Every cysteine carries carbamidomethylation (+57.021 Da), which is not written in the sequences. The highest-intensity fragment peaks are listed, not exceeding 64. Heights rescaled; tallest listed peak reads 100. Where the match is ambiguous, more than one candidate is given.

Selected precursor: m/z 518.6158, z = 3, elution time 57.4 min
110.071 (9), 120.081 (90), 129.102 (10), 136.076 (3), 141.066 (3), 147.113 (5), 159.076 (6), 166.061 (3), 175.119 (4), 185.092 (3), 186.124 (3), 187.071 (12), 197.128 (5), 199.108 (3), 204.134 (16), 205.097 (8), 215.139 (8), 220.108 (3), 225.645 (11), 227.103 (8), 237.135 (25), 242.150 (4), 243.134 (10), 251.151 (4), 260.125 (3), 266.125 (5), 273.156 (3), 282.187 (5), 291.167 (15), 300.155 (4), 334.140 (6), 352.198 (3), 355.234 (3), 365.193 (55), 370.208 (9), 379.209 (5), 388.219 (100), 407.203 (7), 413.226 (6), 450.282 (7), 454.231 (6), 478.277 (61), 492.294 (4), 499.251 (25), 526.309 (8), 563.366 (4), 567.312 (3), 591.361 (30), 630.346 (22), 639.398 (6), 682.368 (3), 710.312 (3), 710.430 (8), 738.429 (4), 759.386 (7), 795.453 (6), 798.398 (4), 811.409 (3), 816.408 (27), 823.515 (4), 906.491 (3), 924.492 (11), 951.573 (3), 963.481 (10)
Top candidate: VHQIIFGELEPSGK - 99%
Modified residues: none
Chemical formula: C71H112N18O21
Calculated mass: 1552.8249 Da
Bond coverage: 11 of 13
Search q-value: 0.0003
Residues whose order the peaks leave open: V1-H2, L9-E10
Assignments:
* 110.071 = immonium H
* 120.081 = immonium F
* 129.102 = y1-H2O
* 147.113 = y1
* 159.076 = internal-GE-CO
* 185.092 = internal-PS
* 186.124 = y2-H2O
* 187.071 = internal-GE
* 199.108 = internal-EP-CO
* 204.134 = y2
* 205.097 = internal-FG
* 215.139 = internal-EL-CO
* 227.103 = internal-EP
* 237.135 = b2
* 242.150 = internal-QI
* 243.134 = internal-EL
* 266.125 = internal-HQ
* 273.156 = y3-H2O
* 291.167 = y3
* 300.155 = internal-GEL
* 334.140 = internal-FGE
* 355.234 = internal-QII
* 365.193 = b3
* 370.208 = y4-H2O
* 379.209 = internal-HQI
* 388.219 = y4
* 450.282 = a4
* 478.277 = b4
* 492.294 = internal-HQII
* 499.251 = y5-H2O
* 563.366 = a5
* 591.361 = b5
* 630.346 = y6
* 738.429 = b6
* 759.386 = y7
* 795.453 = b7
* 798.398 = y8-H2O
* 816.408 = y8
* 906.491 = b8-H2O
* 924.492 = b8
* 963.481 = y9
Likely co-fragmented peptide: LHEGDTGSPEVQIAILTHR/4 at m/z 519.02, with y1 175.119, b2 251.151, y3 413.226, y4 526.309, y5 639.398, b7 710.312, y6 710.430, y7 823.515, y8 951.573

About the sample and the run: Proteins were proteolysed with trypsin. MS instrument: Orbitrap Exploris 480 | fragmentation: HCD.